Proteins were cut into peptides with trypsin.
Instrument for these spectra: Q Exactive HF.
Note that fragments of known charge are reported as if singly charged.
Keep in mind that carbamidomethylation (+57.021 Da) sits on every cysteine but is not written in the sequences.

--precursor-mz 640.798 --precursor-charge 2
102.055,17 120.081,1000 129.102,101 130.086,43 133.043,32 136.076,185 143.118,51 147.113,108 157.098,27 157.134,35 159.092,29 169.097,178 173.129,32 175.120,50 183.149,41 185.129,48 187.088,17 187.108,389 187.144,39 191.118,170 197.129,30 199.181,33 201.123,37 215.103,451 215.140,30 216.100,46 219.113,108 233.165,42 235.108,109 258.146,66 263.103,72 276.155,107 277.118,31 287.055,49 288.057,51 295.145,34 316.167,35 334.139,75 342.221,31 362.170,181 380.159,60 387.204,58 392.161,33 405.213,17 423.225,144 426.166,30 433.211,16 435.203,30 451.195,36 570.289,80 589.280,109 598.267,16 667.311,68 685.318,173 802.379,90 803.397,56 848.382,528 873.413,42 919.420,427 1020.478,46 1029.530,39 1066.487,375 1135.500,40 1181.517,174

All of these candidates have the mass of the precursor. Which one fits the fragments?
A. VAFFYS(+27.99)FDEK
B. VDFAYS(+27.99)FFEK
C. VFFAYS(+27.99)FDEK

Option B. Matches (b and y ions) = 3 for A, 12 for B and 3 for C.

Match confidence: 0.90
Matched peaks:
immonium E: 102.055
immonium F: 120.081
y1-H2O: 129.102
y1-NH3: 130.086
immonium Y: 136.076
y1: 147.113
a2: 187.108
internal FA-CO: 191.118
b2: 215.103
internal FA: 219.113
internal AY: 235.108
y2-H2O: 258.146
internal DF: 263.103
y2: 276.155
internal FE: 277.118
internal FF: 295.145
internal DFA: 334.139
b3: 362.170
y3-H2O: 405.213
y3: 423.225
internal YS(+27.99)F: 426.166
b4: 433.211
y4: 570.289
y5-H2O: 667.311
y5: 685.318
y6: 848.382
y7: 919.420
y8: 1066.487
y9: 1181.517